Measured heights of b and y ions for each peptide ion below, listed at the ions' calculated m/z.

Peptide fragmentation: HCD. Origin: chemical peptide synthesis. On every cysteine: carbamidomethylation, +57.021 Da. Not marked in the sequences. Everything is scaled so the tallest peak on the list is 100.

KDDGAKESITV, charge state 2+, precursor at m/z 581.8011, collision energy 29
peak(118.0863, 9) (y1)
peak(219.1339, 100) (y2)
peak(244.1292, 12) (b2)
peak(332.2180, 3) (y3)
peak(359.1561, 15) (b3)
peak(372.6798, 3) (b7++)
peak(416.1958, 6) (b8++)
peak(419.2500, 1) (y4)
peak(472.7378, 21) (b9++)
peak(487.2147, 19) (b5)
peak(523.2617, 49) (b10++)
peak(548.2926, 2) (y5)
peak(615.3097, 12) (b6)
peak(676.3876, 6) (y6)
peak(744.3522, 8) (b7)
peak(747.4247, 1) (y7)
peak(804.4462, 10) (y8)
peak(831.3843, 10) (b8)
peak(919.4731, 14) (y9)
peak(944.4683, 47) (b9)
peak(1034.5000, 25) (y10)
peak(1045.5160, 5) (b10)

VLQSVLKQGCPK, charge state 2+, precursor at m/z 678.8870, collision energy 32
peak(147.1128, 24) (y1)
peak(213.1598, 47) (b2)
peak(244.1656, 80) (y2)
peak(341.2183, 30) (b3)
peak(359.1892, 3) (y6++)
peak(404.1962, 13) (y3)
peak(415.7313, 4) (y7++)
peak(428.2504, 23) (b4)
peak(461.2177, 31) (y4)
peak(465.2655, 4) (y8++)
peak(508.7815, 22) (y9++)
peak(527.3188, 10) (b5)
peak(557.3079, 1) (b10++)
peak(572.8108, 74) (y10++)
peak(589.2762, 44) (y5)
peak(629.3528, 68) (y11++)
peak(640.4028, 4) (b6)
peak(717.3712, 67) (y6)
peak(830.4553, 98) (y7)
peak(896.5564, 6) (b8)
peak(929.5237, 34) (y8)
peak(953.5778, 3) (b9)
peak(1016.5557, 100) (y9)
peak(1113.6085, 11) (b10)
peak(1144.6143, 45) (y10)
peak(1257.6984, 4) (y11)

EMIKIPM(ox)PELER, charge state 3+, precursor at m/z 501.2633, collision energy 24
peak(175.1190, 2) (y1)
peak(261.0904, 3) (b2)
peak(304.1616, 1) (y2)
peak(322.1741, 21) (y5++)
peak(356.7068, 1) (b6++)
peak(395.6918, 1) (y6++)
peak(417.2456, 11) (y3)
peak(444.2182, 19) (y7++)
peak(546.2882, 8) (y4)
peak(564.8077, 16) (y9++)
peak(615.3535, 2) (b5)
peak(621.3497, 16) (y10++)
peak(643.3409, 100) (y5)
peak(686.8700, 1) (y11++)
peak(790.3763, 2) (y6)
peak(859.4416, 2) (b7)
peak(887.4291, 7) (y7)
peak(1000.5132, 1) (y8)

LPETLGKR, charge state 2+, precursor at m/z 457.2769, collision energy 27
peak(175.1190, 3) (y1)
peak(211.1441, 4) (b2)
peak(287.6872, 1) (y5++)
peak(303.2139, 1) (y2)
peak(340.1867, 2) (b3)
peak(352.2085, 2) (y6++)
peak(360.2354, 4) (y3)
peak(400.7349, 100) (y7++)
peak(441.2344, 1) (b4)
peak(473.3195, 3) (y4)
peak(554.3184, 1) (b5)
peak(574.3671, 10) (y5)
peak(703.4097, 14) (y6)
peak(739.4349, 1) (b7)
peak(800.4625, 10) (y7)

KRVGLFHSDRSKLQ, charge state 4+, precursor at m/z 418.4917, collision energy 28
peak(147.0764, 34) (y1)
peak(221.1503, 1) (b4++)
peak(260.1605, 6) (y2)
peak(277.6923, 8) (b5++)
peak(285.2033, 1) (b2)
peak(316.1979, 16) (y5++)
peak(324.1737, 34) (y8+++)
peak(351.2265, 8) (b6++)
peak(373.1965, 30) (y9+++)
peak(373.7114, 4) (y6++)
peak(384.2718, 1) (b3)
peak(399.5598, 2) (b10+++)
peak(410.8912, 4) (y10+++)
peak(417.2274, 65) (y7++)
peak(419.7560, 16) (b7++)
peak(428.5704, 2) (b11+++)
peak(429.8983, 2) (y11+++)
peak(441.2932, 3) (b4)
peak(462.9211, 1) (y12+++)
peak(471.2687, 13) (b12+++)
peak(475.2875, 2) (y4)
peak(485.7569, 100) (y8++)
peak(508.9634, 28) (b13+++)
peak(514.9548, 28) (y13+++)
peak(520.7855, 6) (b9++)
peak(554.3773, 10) (b5)
peak(559.2911, 33) (y9++)
peak(615.8331, 2) (y10++)
peak(642.3520, 2) (b11++)
peak(644.3439, 2) (y11++)
peak(701.4457, 6) (b6)
peak(706.3995, 6) (b12++)
peak(833.4476, 3) (y7)

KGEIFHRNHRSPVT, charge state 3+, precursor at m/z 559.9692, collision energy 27
peak(120.0655, 1) (y1)
peak(186.1237, 1) (b2)
peak(315.1663, 1) (b3)
peak(316.1867, 1) (y3)
peak(403.2187, 1) (y4)
peak(428.2504, 1) (b4)
peak(434.7430, 1) (b7++)
peak(483.7650, 1) (y8++)
peak(491.7645, 1) (b8++)
peak(552.2945, 1) (y9++)
peak(560.2939, 100) (b9++)
peak(575.3188, 1) (b5)
peak(625.8287, 2) (y10++)
peak(638.3445, 1) (b10++)
peak(681.8605, 1) (b11++)
peak(682.3707, 3) (y11++)
peak(696.3787, 1) (y6)
peak(746.8920, 3) (y12++)
peak(775.4028, 20) (y13++)
peak(779.9211, 1) (b13++)
peak(810.4217, 1) (y7)

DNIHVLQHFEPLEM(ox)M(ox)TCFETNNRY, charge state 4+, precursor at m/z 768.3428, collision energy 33
peak(182.0812, 100) (y1)
peak(230.0771, 39) (b2)
peak(338.1823, 8) (y2)
peak(452.2252, 28) (y3)
peak(479.2487, 34) (b8++)
peak(480.2201, 28) (b4)
peak(552.7829, 16) (b9++)
peak(566.2681, 40) (y4)
peak(579.2885, 80) (b5)
peak(617.3042, 87) (b10++)
peak(656.6379, 17) (b16+++)
peak(665.8306, 60) (b11++)
peak(667.3158, 94) (y5)
peak(692.3726, 23) (b6)
peak(722.3726, 60) (b12++)
peak(786.8939, 78) (b13++)
peak(796.3584, 92) (y6)
peak(820.4312, 23) (b7)
peak(860.4116, 52) (b14++)
peak(943.4268, 96) (y7)
peak(957.4901, 17) (b8)
peak(1103.4575, 30) (y8)
peak(1233.6011, 30) (b10)

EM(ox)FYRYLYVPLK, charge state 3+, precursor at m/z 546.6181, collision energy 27
peak(147.1128, 11) (y1)
peak(179.1284, 1) (y3++)
peak(228.6627, 1) (y4++)
peak(260.1969, 3) (y2)
peak(277.0853, 4) (b2)
peak(310.1943, 1) (y5++)
peak(357.2496, 56) (y3)
peak(366.7364, 1) (y6++)
peak(372.1627, 1) (b5++)
peak(424.1537, 1) (b3)
peak(453.6944, 2) (b6++)
peak(456.3181, 13) (y4)
peak(510.2364, 1) (b7++)
peak(526.3186, 24) (y8++)
peak(591.7681, 2) (b8++)
peak(607.8502, 39) (y9++)
peak(619.3813, 37) (y5)
peak(641.3022, 1) (b9++)
peak(681.3845, 100) (y10++)
peak(732.4655, 6) (y6)
peak(754.9022, 5) (y11++)
peak(895.5287, 3) (y7)
peak(1019.4655, 1) (b7)
peak(1182.5288, 1) (b8)
peak(1281.5973, 1) (b9)